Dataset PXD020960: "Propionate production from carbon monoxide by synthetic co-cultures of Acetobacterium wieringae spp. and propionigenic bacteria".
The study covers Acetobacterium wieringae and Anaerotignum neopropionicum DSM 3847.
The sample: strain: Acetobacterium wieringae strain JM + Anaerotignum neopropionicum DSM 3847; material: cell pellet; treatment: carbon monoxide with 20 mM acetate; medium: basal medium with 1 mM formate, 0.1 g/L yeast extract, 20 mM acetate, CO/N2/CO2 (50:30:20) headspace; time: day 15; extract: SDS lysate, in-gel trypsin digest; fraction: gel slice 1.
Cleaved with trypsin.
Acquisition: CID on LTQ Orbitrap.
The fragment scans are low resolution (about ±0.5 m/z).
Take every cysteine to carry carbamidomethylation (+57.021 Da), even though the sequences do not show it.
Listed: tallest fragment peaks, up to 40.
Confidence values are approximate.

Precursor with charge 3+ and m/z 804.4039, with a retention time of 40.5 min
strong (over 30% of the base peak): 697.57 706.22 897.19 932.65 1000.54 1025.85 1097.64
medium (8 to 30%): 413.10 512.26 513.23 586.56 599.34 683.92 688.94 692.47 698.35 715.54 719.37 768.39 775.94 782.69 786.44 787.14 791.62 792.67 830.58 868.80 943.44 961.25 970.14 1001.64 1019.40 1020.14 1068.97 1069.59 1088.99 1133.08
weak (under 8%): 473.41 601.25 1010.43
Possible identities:
1. GCGSWAGNAISHNVGIDELVNIK, probability 0.90
Monoisotopic mass: 2410.1699 Da | Mass error: +8.3 ppm | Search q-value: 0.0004 | Protein match: Aldehyde-alcohol dehydrogenase (adhE, A0A136WFY6) | Location: 436-458 | Protein's organism: Anaerotignum neopropionicum | Observed mass: 2410.190 Da | Specificity: one end was not made by the enzyme
Peak annotations: y4+ = 473.41, y5+ = 586.56, y6+ = 715.54, y7+ = 830.58, y8+ = 943.44, y9+ = 1000.54, y13++ = 719.37, y14++ = 775.94, y16++ = 868.80, y17++ = 897.19, y18++ = 932.65, y19++ = 1025.85, y20++ = 1068.97, y21++ = 1097.64, b14++ = 706.22, b16++ = 791.62, b19++ = 970.14, b20++ = 1019.40, b22++ = 1133.08, b6-H2O+ = 601.25, b20-H2O++ = 1010.43, y9+ isotope = 1001.64